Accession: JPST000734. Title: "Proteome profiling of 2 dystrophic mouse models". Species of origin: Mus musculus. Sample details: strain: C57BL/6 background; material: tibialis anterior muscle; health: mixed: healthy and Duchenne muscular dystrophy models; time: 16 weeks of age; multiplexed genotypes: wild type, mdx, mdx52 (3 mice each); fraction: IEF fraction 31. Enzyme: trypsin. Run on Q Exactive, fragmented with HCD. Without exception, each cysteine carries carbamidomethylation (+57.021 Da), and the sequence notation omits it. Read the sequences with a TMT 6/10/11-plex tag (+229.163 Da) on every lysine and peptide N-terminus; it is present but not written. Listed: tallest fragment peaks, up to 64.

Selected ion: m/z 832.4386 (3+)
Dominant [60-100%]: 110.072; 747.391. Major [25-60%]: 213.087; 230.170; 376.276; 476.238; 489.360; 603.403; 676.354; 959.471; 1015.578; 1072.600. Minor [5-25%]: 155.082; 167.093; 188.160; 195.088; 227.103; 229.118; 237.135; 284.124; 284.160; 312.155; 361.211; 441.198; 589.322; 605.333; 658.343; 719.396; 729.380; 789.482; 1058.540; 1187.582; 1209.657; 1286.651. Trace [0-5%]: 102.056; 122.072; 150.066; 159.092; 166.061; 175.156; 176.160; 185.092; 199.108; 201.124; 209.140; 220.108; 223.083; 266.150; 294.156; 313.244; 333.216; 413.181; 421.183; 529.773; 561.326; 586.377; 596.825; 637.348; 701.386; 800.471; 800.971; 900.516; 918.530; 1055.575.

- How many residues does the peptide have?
  It has 18 residues.

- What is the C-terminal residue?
  Lysine, i.e. K.

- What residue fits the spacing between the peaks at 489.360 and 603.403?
  Difference 114.043, in line with asparagine (N) (residue mass 114.043).

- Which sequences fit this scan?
  MDISAPDVEVHGPEWNLK
Match confidence: high, 99%

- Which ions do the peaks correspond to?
  376.276 is y1; 489.360 is y2; 603.403 is y3; 789.482 is y4; 918.530 is y5; 1015.578 is y6; 1072.600 is y7; 1209.657 is y8; 605.333 is y8(2+); 719.396 is y10(2+); 361.211 is b1; 476.238 is b2; 589.322 is b3; 676.354 is b4; 747.391 is b5; 959.471 is b7; 1058.540 is b8; 1187.582 is b9; 1286.651 is b10; 586.377 is y3-NH3; 900.516 is y5-H2O; 1055.575 is y7-NH3; 596.825 is y8-NH3(2+); 658.343 is b4-H2O; 729.380 is b5-H2O; 333.216 is a1; 561.326 is a3; 155.082 is int(GP); 167.093 is int(HG-CO); 185.092 is int(PD-CO); 195.088 is int(HG); 199.108 is int(PE-CO); 201.124 is int(IS); 209.140 is int(VH-CO); 213.087 is int(PD); 227.103 is int(PE); 229.118 is int(DI); 237.135 is int(VH); 284.124 is int(APD); 294.156 is int(VHG); 312.155 is int(PDV); 413.181 is int(PEW); 421.183 is int(HGPE); 441.198 is int(PDVE); 102.056 is E immonium; 110.072 is H immonium; 159.092 is W immonium; 230.170 is tag ion